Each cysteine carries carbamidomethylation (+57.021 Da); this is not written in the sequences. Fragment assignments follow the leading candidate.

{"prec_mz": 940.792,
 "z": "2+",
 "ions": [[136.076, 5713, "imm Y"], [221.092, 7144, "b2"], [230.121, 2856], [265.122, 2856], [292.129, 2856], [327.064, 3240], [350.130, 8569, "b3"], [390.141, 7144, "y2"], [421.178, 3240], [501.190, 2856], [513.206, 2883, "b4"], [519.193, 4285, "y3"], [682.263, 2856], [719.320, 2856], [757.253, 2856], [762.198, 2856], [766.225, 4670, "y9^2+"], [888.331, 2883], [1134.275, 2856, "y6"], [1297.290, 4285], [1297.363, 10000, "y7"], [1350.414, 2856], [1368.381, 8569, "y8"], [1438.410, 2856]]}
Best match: YGEYAYY(ph)EY(ph)EY(ph)K (leaning, 75%); alternatively YGEYAY(ph)Y(ph)EYEY(ph)K (doubtful, 20%)
Measured neutral mass: 1879.569 Da

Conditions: The analysed material came from Klebsiella pneumoniae. The sample: extract: phosphopeptide enrichment. Digest: trypsin. Note that the instrument was TripleTOF 5600.